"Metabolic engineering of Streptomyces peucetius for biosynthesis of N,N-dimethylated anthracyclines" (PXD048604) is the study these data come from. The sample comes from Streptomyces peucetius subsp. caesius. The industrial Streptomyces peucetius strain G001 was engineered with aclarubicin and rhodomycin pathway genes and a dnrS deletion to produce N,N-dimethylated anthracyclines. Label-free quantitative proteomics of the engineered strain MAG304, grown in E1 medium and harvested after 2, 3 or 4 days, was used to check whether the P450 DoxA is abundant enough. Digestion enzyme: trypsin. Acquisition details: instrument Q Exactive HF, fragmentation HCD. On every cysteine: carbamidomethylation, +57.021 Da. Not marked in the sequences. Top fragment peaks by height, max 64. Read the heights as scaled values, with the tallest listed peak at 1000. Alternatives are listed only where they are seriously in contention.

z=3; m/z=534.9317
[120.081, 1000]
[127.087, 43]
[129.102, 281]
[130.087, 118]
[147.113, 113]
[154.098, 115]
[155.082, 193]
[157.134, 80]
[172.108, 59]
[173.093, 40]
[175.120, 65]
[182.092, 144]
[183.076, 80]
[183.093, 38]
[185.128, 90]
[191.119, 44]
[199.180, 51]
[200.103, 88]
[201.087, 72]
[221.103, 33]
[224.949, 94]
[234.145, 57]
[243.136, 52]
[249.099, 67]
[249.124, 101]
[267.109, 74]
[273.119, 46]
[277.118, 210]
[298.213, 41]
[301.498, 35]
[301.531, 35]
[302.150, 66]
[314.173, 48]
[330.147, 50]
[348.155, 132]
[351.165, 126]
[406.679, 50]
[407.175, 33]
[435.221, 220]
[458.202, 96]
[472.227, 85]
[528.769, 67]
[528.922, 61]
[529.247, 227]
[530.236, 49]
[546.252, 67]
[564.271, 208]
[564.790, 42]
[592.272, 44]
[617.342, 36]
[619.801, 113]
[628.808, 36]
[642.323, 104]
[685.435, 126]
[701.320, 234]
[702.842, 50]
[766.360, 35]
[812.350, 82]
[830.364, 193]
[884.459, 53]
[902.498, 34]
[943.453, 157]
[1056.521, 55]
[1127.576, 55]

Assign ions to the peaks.
- 147.113: y1
- 234.145: y2
- 435.221: y5
- 701.320: y7
- 351.165: y7++
- 830.364: y8
- 943.453: y9
- 472.227: y9++
- 1056.521: y10
- 528.769: y10++
- 1127.576: y11
- 628.808: y12++
- 200.103: b2
- 129.102: y1-H2O
- 130.087: y1-NH3
- 546.252: y6-H2O
- 812.350: y8-H2O
- 406.679: y8-H2O++
- 407.175: y8-NH3++
- 619.801: y12-H2O++
- 182.092: b2-H2O
- 183.076: b2-NH3
- 330.147: b3-NH3
- 458.202: b4-H2O
- 642.323: b6-H2O
- 884.459: b8-H2O
- 172.108: a2
- 528.922: precursor-H2O+++
- 529.247: precursor-NH3+++
- 157.134: int(AL-CO)
- 173.093: int(EA-CO)
- 185.128: int(AL)
- 201.087: int(EA)
- 243.136: int(LE)
- 249.099: int(EH-H2O)
- 249.124: int(FE-CO)
- 267.109: int(EH)
- 277.118: int(FE)
- 298.213: int(ALL)
- 314.173: int(EAL)
- 348.155: int(AFE)
- 120.081: immonium F
- 183.093: b2-H2O isotope

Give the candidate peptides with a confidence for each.
  QAFEALLEHESGGSK: 99%

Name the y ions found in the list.
y1, y2, y5, y7, y8, y9, y10, y11 and y12.